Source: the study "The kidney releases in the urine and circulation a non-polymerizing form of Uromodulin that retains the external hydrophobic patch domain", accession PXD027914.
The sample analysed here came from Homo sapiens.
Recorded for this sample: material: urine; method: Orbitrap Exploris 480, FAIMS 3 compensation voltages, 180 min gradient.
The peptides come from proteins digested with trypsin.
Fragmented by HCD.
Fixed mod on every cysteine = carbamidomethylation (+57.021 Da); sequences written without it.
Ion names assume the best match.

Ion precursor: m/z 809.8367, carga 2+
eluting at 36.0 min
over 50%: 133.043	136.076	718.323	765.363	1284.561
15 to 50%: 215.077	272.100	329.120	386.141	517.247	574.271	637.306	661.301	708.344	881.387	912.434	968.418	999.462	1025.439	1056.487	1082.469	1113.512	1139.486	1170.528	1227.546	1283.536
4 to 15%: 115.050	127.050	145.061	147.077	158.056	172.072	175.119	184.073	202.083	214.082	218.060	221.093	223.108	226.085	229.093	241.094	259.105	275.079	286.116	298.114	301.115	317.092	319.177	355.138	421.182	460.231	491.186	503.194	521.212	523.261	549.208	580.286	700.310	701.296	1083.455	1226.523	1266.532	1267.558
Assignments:
mz,ion
133.043,imm(C(cam))
147.077,a2
172.072,int GGG
175.119,y1
184.073,int GGS-H2O
202.083,int GGS
229.093,int GGGG
259.105,int GGGS
275.079,int CGG
317.092,b3-H2O
319.177,y3
523.261,y5
580.286,y6
637.306,y7
708.344,y8
765.363,y9
912.434,y10
999.462,y11
1056.487,y12
1113.512,y13
1170.528,y14
1227.546,y15
1267.558,y16-NH3
1284.561,y16
Likeliest peptide: SSCGGGGGSFGAGGGFGSR (0.99)
Modifications: only the fixed ones
Molecular formula: C64H95N23O25S
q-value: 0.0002
Observed mass: 1617.659 Da
Peptide ends: one end was not made by the enzyme
Stretches of unproven order: S1-C3, G15-F16, G17-S18